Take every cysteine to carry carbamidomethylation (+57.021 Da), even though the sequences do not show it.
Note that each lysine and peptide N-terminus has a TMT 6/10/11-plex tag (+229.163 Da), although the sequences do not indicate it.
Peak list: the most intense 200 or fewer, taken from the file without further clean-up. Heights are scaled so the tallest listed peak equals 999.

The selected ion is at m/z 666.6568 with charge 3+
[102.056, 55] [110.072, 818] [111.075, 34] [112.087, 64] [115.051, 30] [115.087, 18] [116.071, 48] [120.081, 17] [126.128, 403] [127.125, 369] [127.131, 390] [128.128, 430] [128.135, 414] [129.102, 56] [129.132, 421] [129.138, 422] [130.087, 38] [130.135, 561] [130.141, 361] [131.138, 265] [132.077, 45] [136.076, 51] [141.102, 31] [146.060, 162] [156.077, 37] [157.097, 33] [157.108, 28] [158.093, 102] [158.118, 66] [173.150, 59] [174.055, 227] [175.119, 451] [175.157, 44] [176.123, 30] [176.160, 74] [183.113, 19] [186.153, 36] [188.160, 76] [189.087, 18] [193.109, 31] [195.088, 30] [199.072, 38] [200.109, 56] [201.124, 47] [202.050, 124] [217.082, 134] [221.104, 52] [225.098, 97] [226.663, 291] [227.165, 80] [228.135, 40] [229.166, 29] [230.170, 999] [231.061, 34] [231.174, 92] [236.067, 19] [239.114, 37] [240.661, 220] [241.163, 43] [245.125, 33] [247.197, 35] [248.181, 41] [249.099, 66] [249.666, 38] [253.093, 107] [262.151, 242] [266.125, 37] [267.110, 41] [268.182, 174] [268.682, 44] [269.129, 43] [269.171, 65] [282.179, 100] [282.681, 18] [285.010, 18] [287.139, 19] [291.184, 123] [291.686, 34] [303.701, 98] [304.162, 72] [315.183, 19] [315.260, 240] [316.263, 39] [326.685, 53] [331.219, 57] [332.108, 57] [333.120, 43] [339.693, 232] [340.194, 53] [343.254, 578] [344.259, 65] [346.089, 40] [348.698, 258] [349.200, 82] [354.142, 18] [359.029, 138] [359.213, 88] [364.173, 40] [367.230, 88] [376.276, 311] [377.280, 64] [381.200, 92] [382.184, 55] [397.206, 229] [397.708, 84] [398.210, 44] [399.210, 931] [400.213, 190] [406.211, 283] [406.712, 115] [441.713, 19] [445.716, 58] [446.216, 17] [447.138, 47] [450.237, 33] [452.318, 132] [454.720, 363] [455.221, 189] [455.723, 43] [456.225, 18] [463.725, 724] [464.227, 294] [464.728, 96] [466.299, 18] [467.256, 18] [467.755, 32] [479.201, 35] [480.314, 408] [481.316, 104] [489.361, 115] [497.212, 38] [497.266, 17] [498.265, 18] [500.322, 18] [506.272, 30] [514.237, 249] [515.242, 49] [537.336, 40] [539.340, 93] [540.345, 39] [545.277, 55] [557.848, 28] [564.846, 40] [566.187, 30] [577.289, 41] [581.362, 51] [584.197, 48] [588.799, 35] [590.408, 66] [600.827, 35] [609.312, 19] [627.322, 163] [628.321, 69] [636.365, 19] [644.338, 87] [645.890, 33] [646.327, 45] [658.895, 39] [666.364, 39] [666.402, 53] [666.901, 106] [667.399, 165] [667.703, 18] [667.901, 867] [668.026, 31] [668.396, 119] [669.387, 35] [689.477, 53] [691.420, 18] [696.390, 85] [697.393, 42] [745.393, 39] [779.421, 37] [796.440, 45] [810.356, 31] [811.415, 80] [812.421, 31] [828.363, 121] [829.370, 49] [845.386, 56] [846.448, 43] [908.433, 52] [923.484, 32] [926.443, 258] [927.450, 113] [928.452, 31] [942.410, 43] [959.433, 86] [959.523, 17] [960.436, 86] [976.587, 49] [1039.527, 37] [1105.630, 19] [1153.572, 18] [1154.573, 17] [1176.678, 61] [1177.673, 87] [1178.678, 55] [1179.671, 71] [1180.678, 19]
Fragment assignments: 175.119 is y1 | 262.151 is y2 | 399.210 is y3 | 200.109 is y3++ | 514.237 is y4 | 627.322 is y5 | 845.386 is y6 | 959.433 is y7 | 828.363 is y13++ | 343.254 is b1 | 480.314 is b2 | 240.661 is b2++ | 581.362 is b3 | 291.184 is b3++ | 696.390 is b4 | 348.698 is b4++ | 811.415 is b5 | 406.211 is b5++ | 926.443 is b6 | 463.725 is b6++ | 1039.527 is b7 | 1153.572 is b8 | 577.289 is b8++ | 157.108 is y1-H2O | 158.093 is y1-NH3 | 245.125 is y2-NH3 | 381.200 is y3-H2O | 382.184 is y3-NH3 | 497.212 is y4-NH3 | 609.312 is y5-H2O | 942.410 is y7-NH3 | 282.179 is b3-H2O++ | 339.693 is b4-H2O++ | 397.206 is b5-H2O++ | 908.433 is b6-H2O | 454.720 is b6-H2O++ | 315.260 is a1 | 452.318 is a2 | 668.396 is a4 | 189.087 is TD-CO internal | 199.072 is TD-H2O internal | 217.082 is TD internal | 221.104 is HT-H2O internal | 225.098 is HS internal | 228.135 is LN internal | 231.061 is DD internal | 239.114 is HT internal | 253.093 is DH internal | 332.108 is TDD internal | 333.120 is NW[+31.9898] internal | 346.089 is DDD internal | 354.142 is HTD internal | 447.138 is TDDD internal | 110.072 is H immonium | 112.087 is R-NH3 immonium | 230.170 is cleaved tag | 126.128 is tag reporter | 127.125 is tag reporter | 127.131 is tag reporter | 128.128 is tag reporter | 128.135 is tag reporter | 129.132 is tag reporter | 129.138 is tag reporter | 130.135 is tag reporter | 130.141 is tag reporter | 131.138 is tag reporter | 111.075 is H immonium isotope | 176.123 is y1 isotope | 231.174 is cleaved tag isotope | 241.163 is b2++ isotope | 282.681 is b3-H2O++ isotope | 291.686 is b3++ isotope | 316.263 is a1 isotope | 340.194 is b4-H2O++ isotope | 344.259 is b1 isotope | 349.200 is b4++ isotope | 397.708 is b5-H2O++ isotope | 398.210 is b5-H2O++ 2nd isotope | 400.213 is y3 isotope | 406.712 is b5++ isotope | 455.221 is b6-H2O++ isotope | 455.723 is b6-H2O++ 2nd isotope | 456.225 is b6-H2O++ 3rd isotope | 464.227 is b6++ isotope | 464.728 is b6++ 2nd isotope | 481.316 is b2 isotope | 515.242 is y4 isotope | 628.321 is y5 isotope | 697.393 is b4 isotope | 812.421 is b5 isotope | 927.450 is b6 isotope | 928.452 is b6 2nd isotope | 960.436 is y7 isotope | 1154.573 is b8 isotope
Assignment: LHTDDDLNW[+31.9898]LDHSR (prob. 90%)
Modified residues: dioxidation on W9
Formula: C82[13C]4H129N24[15N]O30
Calculated monoisotopic mass: 1996.9442 Da
Precursor mass error: +2.2 ppm
Bonds covered: 13 of 13
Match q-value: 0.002
Source protein: Talin-2 (Tln2, Q71LX4)
Protein positions: 167-180
Protein's organism: Mus musculus
Precursor neutral mass: 1996.949 Da

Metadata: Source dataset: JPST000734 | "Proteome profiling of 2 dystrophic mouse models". The biological source of the sample is Mus musculus. Experimental condition: strain: C57BL/6 background; material: tibialis anterior muscle; health: mixed: healthy and Duchenne muscular dystrophy models; time: 80 weeks of age; multiplexed genotypes: wild type, mdx, mdx52 (3 mice each); fraction: IEF fraction 46. Proteins were subjected to digestion with trypsin. Fragmentation was carried out by HCD, with Q Exactive as the instrument.